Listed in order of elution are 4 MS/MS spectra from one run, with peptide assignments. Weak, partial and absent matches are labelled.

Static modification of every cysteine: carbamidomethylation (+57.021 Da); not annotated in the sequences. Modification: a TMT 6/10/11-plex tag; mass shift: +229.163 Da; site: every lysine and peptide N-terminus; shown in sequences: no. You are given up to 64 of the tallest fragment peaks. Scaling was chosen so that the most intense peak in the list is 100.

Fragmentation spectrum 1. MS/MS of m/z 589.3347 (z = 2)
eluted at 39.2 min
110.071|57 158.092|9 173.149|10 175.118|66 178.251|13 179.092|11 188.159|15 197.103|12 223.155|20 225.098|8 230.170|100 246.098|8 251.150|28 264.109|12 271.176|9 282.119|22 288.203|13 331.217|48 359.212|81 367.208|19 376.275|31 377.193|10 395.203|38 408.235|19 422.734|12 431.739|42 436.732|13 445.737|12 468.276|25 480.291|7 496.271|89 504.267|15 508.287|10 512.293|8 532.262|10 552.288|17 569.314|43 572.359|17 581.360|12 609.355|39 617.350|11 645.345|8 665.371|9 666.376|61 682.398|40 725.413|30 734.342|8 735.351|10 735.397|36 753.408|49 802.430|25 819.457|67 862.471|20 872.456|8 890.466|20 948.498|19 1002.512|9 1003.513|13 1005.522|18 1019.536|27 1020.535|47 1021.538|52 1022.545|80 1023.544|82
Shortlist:
- EHLGSHIR - firm
Formula: C48[13C]4H85N16[15N]O14
Explained intensity: 65%
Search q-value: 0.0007
Source protein: Pro-interleukin-16 (IL16, Q14005)
Explained peaks: [(110.071, "imm H"), (158.092, "y1-NH3"), (175.118, "y1"), (197.103, "int. SH-CO"), (223.155, "int. HL-CO"), (225.098, "int. SH"), (230.170, "intact tag"), (251.150, "int. HL"), (264.109, "int. GSH-H2O"), (271.176, "y2-NH3"), (282.119, "int. GSH"), (288.203, "y2"), (331.217, "a1"), (359.212, "b1"), (395.203, "int. HLGS"), (408.235, "y3-NH3"), (436.732, "b6-H2O++"), (445.737, "b6++"), (468.276, "a2"), (496.271, "b2"), (512.293, "y4"), (552.288, "y5-NH3"), (569.314, "y5"), (581.360, "a3"), (609.355, "b3"), (665.371, "y6-NH3"), (666.376, "b4"), (682.398, "y6"), (725.413, "a5"), (735.397, "b5-H2O"), (753.408, "b5"), (802.430, "y7-NH3"), (819.457, "y7"), (862.471, "a6"), (872.456, "b6-H2O"), (890.466, "b6")]

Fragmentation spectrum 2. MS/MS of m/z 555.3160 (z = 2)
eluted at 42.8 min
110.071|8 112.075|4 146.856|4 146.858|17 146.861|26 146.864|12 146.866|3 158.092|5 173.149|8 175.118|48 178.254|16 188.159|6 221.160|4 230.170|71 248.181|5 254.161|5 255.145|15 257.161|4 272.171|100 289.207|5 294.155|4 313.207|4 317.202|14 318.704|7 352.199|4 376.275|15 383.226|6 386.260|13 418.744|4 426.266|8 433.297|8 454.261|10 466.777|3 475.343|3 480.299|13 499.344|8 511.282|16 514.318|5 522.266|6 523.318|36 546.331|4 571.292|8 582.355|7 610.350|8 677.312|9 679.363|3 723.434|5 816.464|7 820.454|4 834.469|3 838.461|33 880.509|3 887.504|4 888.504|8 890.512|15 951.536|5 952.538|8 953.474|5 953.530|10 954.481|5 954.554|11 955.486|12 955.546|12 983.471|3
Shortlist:
- SHGVLDPR - good
Formula: C45[13C]4H81N14[15N]O14
Explained intensity: 49%
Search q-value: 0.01
Source protein: UbiA prenyltransferase domain-containing protein 1 (UBIAD1, Q9Y5Z9)
Explained peaks: [(110.071, "imm H"), (158.092, "y1-NH3"), (175.118, "y1"), (230.170, "intact tag"), (254.161, "y2-H2O"), (255.145, "y2-NH3"), (272.171, "y2"), (289.207, "a1"), (294.155, "int. HGV"), (317.202, "b1"), (426.266, "a2"), (454.261, "b2"), (511.282, "b3"), (582.355, "a4"), (610.350, "b4"), (723.434, "b5"), (820.454, "b6-H2O"), (838.461, "b6")]

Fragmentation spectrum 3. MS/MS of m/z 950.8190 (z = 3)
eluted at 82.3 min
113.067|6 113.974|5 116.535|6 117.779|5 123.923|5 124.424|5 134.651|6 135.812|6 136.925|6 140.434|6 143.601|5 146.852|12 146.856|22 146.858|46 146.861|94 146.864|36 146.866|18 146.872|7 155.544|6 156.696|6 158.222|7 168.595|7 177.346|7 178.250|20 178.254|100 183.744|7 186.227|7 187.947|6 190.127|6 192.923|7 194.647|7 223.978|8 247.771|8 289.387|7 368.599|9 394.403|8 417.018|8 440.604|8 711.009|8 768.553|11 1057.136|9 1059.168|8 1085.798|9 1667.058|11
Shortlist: unknown

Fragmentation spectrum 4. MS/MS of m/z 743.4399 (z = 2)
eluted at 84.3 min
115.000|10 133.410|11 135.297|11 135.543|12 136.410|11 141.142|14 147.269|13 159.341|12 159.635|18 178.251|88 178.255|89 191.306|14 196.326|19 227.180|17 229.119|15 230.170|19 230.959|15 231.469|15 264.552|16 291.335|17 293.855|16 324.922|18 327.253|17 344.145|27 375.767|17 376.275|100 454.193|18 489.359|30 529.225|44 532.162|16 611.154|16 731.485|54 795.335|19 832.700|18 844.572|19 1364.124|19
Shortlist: none found

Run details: Species listed for the study: Homo sapiens and Bos taurus. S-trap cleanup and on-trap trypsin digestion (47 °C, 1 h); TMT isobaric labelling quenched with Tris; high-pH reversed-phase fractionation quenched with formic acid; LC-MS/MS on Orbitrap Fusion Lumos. Sample details: strain: MM.1S; material: cultured cells; extract: tryptic peptides, high-pH reversed-phase fraction; fraction: 8. The protease here was trypsin. Data were collected with HCD fragmentation on Orbitrap Fusion Lumos.